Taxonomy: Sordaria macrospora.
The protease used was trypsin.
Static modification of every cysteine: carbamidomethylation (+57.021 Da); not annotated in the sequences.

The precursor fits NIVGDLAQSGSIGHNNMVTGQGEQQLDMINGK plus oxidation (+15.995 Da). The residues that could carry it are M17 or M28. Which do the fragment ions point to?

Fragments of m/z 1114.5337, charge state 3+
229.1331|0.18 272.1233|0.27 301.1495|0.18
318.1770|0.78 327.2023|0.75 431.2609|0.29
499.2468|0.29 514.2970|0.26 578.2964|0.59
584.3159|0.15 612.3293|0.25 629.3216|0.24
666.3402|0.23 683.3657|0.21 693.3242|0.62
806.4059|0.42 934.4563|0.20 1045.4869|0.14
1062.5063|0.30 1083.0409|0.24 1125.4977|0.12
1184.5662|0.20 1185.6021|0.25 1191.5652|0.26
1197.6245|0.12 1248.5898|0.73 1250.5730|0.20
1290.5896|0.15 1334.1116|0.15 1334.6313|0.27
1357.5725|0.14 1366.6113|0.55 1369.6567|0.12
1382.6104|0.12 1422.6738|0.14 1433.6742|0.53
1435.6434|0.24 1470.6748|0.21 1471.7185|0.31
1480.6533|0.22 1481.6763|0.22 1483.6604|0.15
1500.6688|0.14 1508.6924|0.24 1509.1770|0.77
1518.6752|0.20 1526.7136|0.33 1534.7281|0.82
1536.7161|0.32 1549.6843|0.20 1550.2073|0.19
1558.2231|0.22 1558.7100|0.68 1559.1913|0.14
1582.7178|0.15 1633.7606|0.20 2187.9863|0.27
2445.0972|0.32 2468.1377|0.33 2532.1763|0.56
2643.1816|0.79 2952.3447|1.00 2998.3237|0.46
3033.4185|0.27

Result: site M28, NIVGDLAQSGSIGHNNMVTGQGEQQLDM[+15.9949]INGK. The ions y6 at 693.3242, y11 at 1248.5898 and y14 at 1534.7281 fit M28 and not M17.

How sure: 99%
Annotation:
m/z 272.1233: internal VGD
m/z 301.1495: y3-NH3
m/z 318.1770: y3
m/z 327.2023: b3
m/z 431.2609: y4
m/z 499.2468: b5
m/z 514.2970: y5-CH4SO
m/z 578.2964: y5
m/z 612.3293: b6
m/z 629.3216: y6-CH4SO
m/z 666.3402: b7-NH3
m/z 683.3657: b7
m/z 693.3242: y6
m/z 806.4059: y7
m/z 934.4563: y8
m/z 1045.4869: y9-NH3
m/z 1062.5063: y9
m/z 1191.5652: y10
m/z 1248.5898: y11
m/z 1433.6742: y13
m/z 1470.6748: y28-H2O++
m/z 1534.7281: y14
m/z 1633.7606: y15
m/z 2998.3237: y29-NH3